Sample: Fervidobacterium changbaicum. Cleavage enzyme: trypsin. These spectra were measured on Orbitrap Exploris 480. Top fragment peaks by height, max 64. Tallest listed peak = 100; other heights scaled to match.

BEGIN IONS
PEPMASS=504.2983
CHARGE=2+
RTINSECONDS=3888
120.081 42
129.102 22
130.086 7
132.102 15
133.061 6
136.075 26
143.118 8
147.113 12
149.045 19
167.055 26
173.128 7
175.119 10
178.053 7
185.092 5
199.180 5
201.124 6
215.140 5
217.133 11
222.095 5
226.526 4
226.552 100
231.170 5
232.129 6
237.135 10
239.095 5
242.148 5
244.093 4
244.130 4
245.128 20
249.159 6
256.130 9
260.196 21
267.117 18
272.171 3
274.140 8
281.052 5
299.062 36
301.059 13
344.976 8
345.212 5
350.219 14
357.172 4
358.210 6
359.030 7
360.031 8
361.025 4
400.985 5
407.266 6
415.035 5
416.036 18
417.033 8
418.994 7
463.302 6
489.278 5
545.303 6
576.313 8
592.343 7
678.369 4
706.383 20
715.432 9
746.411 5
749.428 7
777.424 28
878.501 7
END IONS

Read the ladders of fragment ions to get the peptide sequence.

Precursor m/z = 504.2983, charge = 2+, neutral mass = 1006.582 Da.

y series, read from the C-terminus, starting from water plus a proton (19.018):
y1 132.102: +113.084 = L/I
y2 231.170: +99.068 = V
y? 545.303: +314.133 = possibly Q + W
MH+ minus the last y ion: 462.29 = an unread stretch

b series from the N-terminal end, starting value H+ (1.007):
b2 237.135: +236.128 = possibly H + V
b3 350.219: +113.084 = L/I
b4 463.302: +113.083 = L/I
b5 592.343: +129.041 = E
b6 706.383: +114.040 = N
b7 777.424: +71.041 = A
MH+ less water exceeds the last b ion by 212.15, corresponding to possibly L/I + V

These steps get as far as <236.128>LLENAVL, leaving the gaps open. Any L could be I.

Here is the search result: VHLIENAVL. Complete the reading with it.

236.128 Da is VH, whose residues add up to 236.127.
Peptide mass: 1006.581 Da (calculated).

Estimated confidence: 99%
Peak labels: 132.102 y1, 231.170 y2, 545.303 y5, 237.135 b2, 350.219 b3, 463.302 b4, 592.343 b5, 706.383 b6, 777.424 b7, 749.428 a7